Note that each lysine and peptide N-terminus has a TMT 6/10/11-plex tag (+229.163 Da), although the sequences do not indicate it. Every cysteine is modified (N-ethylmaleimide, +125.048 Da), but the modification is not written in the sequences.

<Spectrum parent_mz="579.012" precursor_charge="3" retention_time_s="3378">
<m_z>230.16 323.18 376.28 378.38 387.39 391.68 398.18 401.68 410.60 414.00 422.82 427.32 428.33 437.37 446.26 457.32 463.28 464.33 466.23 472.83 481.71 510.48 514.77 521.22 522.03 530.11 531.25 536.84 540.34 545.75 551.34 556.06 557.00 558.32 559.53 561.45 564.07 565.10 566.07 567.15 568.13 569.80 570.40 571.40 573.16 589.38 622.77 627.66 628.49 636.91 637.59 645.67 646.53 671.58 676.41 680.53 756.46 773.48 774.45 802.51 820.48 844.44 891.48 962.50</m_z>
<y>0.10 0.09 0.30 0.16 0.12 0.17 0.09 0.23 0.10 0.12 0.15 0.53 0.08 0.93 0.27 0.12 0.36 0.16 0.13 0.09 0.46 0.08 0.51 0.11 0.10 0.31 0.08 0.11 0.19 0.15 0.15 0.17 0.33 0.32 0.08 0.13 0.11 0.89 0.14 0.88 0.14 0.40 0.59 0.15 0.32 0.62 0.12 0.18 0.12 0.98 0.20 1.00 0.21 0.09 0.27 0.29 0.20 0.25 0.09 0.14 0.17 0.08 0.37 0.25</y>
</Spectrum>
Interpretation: SFLVGSAAQSLS[Dehydrated]K
Confidence in the match: 25%
Could also be: SFLVGSAAQS[Dehydrated]LSK 10%
Peak annotations, taking the likeliest candidate: 376.28 is y_1, 558.32 is y_3, 323.18 is y_4(2+), 773.48 is y_5, 387.39 is y_5(2+), 844.44 is y_6, 422.82 is y_6(2+), 530.11 is y_9(2+), 676.41 is b_4, 820.48 is b_6, 891.48 is b_7, 962.50 is b_8, 481.71 is b_8(2+), 545.75 is b_9(2+), 589.38 is b_10(2+), 645.67 is b_11(2+), 680.53 is b_12(2+), 540.34 is y_3-18, 756.46 is y_5-17, 802.51 is b_6-18, 437.37 is b_7-18(2+), 536.84 is b_9-18(2+), 446.26 is b_2-18 or b_7(2+), 573.16 is prec-18(3+), 774.45 is y_5 iso1

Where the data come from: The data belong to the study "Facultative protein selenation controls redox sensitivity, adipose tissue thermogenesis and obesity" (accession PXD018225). The analysed material came from Mus musculus. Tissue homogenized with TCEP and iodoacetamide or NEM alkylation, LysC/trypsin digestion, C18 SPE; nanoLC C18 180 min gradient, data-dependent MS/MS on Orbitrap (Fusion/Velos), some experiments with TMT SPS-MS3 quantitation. Proteins were subjected to digestion with trypsin. Acquisition: CID on LTQ Orbitrap Velos. Fragments were measured at unit resolution, so match them within 0.5 m/z.